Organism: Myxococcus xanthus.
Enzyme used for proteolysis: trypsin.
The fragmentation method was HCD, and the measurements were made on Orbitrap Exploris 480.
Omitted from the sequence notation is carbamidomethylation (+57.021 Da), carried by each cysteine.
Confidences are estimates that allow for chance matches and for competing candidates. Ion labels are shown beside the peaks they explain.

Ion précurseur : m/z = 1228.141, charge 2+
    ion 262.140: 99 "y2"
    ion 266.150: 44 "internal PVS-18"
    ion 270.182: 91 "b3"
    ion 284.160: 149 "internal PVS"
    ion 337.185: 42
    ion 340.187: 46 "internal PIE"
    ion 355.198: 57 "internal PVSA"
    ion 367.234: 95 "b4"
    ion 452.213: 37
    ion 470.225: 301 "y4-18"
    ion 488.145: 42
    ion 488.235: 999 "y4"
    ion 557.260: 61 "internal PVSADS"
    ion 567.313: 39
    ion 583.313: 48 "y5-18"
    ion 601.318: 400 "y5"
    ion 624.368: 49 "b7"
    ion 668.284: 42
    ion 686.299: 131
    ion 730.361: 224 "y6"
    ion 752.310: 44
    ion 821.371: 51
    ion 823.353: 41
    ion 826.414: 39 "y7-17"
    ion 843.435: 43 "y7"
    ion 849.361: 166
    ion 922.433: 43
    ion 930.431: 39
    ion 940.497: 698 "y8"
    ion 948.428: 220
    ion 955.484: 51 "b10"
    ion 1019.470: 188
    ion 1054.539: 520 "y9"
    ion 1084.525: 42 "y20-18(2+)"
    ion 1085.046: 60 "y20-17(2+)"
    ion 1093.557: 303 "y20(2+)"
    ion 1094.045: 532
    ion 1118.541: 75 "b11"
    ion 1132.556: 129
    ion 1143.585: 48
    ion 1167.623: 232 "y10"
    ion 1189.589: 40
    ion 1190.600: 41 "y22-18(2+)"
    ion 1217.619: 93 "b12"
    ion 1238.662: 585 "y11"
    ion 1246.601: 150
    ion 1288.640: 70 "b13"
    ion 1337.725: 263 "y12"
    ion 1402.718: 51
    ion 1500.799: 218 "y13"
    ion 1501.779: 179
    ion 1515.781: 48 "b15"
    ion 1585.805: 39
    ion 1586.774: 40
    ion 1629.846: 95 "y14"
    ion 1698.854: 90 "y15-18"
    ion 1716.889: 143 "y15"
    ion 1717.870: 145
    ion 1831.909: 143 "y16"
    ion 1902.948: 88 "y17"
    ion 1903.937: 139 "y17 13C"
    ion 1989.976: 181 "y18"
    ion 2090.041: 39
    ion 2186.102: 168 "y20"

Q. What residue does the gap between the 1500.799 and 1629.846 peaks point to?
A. The spacing comes out at 129.047. That corresponds to glutamate (E), residue mass 129.043.

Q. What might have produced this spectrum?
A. GLVPVSADSEYVALNPIELPEDK (90%)

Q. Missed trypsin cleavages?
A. None present.